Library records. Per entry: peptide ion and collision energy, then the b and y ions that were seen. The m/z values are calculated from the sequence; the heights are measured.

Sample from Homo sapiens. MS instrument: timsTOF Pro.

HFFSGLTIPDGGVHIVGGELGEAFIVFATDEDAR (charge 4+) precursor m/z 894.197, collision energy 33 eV
246.16  940 y2, 361.18  530 y3, 605.25  980 y5, 689.34  900 b6, 896.46  1000 b18 2+,
924.41  510 y8, 1000.53  550 b9, 1219.61  960 b24 2+

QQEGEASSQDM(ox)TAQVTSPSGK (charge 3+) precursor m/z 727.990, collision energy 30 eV
388.22  457 y4, 475.25  448 y5, 576.30  848 y6, 675.37  552 y7, 730.30  514 b7,
803.43  229 y8, 874.46  800 y9, 963.42  200 y19 2+, 975.51  1000 y10, 1060.42  438 b10,
1237.57  505 y12

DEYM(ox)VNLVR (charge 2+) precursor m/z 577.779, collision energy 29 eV
408.14  701 b3, 501.31  299 y4, 555.18  673 b4, 600.38  1000 y5, 747.42  533 y6,
910.48  944 y7, 1039.52  636 y8

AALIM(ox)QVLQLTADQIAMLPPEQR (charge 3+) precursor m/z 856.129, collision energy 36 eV
256.17  788 b3, 516.29  583 b5, 529.27  450 y4, 626.33  1000 y5, 644.34  192 b6,
739.41  974 y6, 743.41  523 b7, 856.50  238 b8, 870.45  497 y7, 941.49  225 y8,
984.55  569 b9, 1097.64  424 b10, 1512.81  199 b14

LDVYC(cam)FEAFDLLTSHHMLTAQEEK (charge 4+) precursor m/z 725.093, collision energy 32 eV
328.19  1000 b3, 475.24  411 y8 2+, 651.28  454 b5, 706.34  601 y12 2+, 762.88  804 y13 2+,
798.35  472 b6, 819.42  822 y14 2+, 876.93  399 y15 2+, 950.47  55 y16 2+, 985.99  595 y17 2+,
1050.51  399 y18 2+, 1204.06  153 y20 2+, 1260.52  399 b10

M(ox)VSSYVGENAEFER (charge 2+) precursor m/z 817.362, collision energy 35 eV
247.11  631 b2, 334.14  556 b3, 421.18  947 b4, 580.27  609 y4, 584.24  646 b5,
651.31  639 y5, 683.31  1000 b6, 740.33  669 b7, 765.35  752 y6, 894.40  481 y7,
951.42  444 y8, 983.41  293 b9, 1050.49  444 y9, 1213.55  233 y10, 1300.58  451 y11